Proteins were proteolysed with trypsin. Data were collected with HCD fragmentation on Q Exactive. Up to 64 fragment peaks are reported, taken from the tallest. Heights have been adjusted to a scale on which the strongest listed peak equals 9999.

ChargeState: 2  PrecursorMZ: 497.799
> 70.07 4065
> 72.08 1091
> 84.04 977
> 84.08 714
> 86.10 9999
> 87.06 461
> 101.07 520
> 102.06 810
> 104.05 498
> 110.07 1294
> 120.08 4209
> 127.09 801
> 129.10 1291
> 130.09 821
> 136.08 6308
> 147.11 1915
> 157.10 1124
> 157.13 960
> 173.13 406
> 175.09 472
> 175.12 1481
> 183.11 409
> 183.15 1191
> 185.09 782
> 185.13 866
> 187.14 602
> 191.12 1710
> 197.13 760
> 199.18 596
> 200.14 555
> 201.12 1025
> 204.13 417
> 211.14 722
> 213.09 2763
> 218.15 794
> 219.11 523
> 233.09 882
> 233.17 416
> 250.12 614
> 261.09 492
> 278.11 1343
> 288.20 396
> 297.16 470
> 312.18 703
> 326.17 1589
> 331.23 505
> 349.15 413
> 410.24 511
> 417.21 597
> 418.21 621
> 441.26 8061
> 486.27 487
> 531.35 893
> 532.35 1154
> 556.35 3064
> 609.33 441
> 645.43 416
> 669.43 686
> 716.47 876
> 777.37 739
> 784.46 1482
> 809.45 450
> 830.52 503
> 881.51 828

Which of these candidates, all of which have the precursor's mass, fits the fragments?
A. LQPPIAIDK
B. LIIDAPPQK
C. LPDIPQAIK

Final answer: C, LPDIPQAIK.

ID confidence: strong
Peaks accounted for: [(86.10, "imm L/I"), (441.26, "y8++"), (70.07, "imm P"), (556.35, "y5+"), (213.09, "int PD"), (147.11, "y1+"), (326.17, "b3+"), (784.46, "y7+"), (129.10, "y1-H2O+"), (183.15, "a2+"), (84.04, "imm Q-NH3"), (157.13, "int AI-CO"), (185.13, "int AI"), (881.51, "y8+"), (130.09, "y1-NH3+"), (185.09, "int PD-CO"), (211.14, "b2+"), (84.08, "imm K-NH3"), (669.43, "y6+"), (101.07, "imm Q"), (410.24, "int IPQA"), (331.23, "y3+"), (297.16, "int PQA")]